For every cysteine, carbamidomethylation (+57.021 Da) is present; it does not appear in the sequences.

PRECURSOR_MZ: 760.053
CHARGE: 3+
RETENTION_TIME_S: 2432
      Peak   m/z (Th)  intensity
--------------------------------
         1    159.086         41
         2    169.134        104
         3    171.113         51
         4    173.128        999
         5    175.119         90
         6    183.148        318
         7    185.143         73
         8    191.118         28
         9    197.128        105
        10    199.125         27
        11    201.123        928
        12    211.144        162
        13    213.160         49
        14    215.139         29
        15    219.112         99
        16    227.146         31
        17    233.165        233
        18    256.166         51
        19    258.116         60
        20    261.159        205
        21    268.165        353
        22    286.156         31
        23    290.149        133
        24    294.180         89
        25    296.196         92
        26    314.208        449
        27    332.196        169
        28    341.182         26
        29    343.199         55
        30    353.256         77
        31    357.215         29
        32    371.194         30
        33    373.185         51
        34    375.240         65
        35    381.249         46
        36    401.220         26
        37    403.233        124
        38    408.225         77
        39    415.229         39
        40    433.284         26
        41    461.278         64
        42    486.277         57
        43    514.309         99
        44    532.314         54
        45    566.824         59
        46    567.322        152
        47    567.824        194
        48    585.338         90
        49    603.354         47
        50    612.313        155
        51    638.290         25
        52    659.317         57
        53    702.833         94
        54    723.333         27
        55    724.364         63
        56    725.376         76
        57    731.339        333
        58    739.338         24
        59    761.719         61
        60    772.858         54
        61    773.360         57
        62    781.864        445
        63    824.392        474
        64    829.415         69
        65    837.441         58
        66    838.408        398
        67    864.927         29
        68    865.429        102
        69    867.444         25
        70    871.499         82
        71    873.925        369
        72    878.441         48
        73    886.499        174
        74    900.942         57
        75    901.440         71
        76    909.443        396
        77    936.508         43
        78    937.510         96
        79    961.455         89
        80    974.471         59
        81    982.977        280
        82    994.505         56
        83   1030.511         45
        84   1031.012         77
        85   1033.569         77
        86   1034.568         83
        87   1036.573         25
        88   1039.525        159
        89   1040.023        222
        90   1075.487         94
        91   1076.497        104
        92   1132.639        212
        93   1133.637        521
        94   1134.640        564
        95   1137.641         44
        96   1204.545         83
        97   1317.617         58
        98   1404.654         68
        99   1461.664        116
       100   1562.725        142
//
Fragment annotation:
m/z 294.180: y2
m/z 408.225: y3
m/z 612.313: y5
m/z 824.392: y7
m/z 961.455: y8
m/z 1075.487: y9
m/z 1204.545: y10
m/z 1317.617: y11
m/z 659.317: y11(2+)
m/z 1404.654: y12
m/z 702.833: y12(2+)
m/z 1461.664: y13
m/z 731.339: y13(2+)
m/z 1562.725: y14
m/z 781.864: y14(2+)
m/z 838.408: y15(2+)
m/z 873.925: y16(2+)
m/z 909.443: y17(2+)
m/z 982.977: y18(2+)
m/z 1039.525: y19(2+)
m/z 201.123: b2
m/z 314.208: b3
m/z 461.278: b4
m/z 532.314: b5
m/z 603.354: b6
m/z 772.858: y14-H2O(2+)
m/z 773.360: y14-NH3(2+)
m/z 829.415: y15-H2O(2+)
m/z 864.927: y16-H2O(2+)
m/z 900.942: y17-NH3(2+)
m/z 974.471: y18-NH3(2+)
m/z 1030.511: y19-H2O(2+)
m/z 1031.012: y19-NH3(2+)
m/z 296.196: b3-H2O
m/z 514.309: b5-H2O
m/z 585.338: b6-H2O
m/z 173.128: a2
m/z 433.284: a4
m/z 191.118: int FA-CO
m/z 197.128: int LT-H2O
m/z 213.160: int VL
m/z 215.139: int LT
m/z 219.112: int FA
m/z 233.165: int LF-CO
m/z 256.166: int AAL
m/z 261.159: int LF
m/z 290.149: int FAA
m/z 332.196: int LFA
m/z 343.199: int ALTG
m/z 357.215: int AALT
m/z 403.233: int LFAA
m/z 901.440: y17-NH3(2+) 13C
m/z 1040.023: y19(2+) 13C
m/z 1076.497: y9 13C
Ranking:
#1 TVLFAALTGSLENHPDGFNFK (secure)
Chemical formula: C105H156N26O31 | Theoretical neutral mass: 2277.1430 Da | Intensity explained: 66% | Bonds covered: 16 of 20

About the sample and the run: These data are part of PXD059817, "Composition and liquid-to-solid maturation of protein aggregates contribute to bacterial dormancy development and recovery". Source species: Escherichia coli. Sample details: material: cells; extract: insoluble protein aggregates (detergent-washed pellet). Proteins were cut into peptides with trypsin. For these measurements the instrument was Q Exactive HF.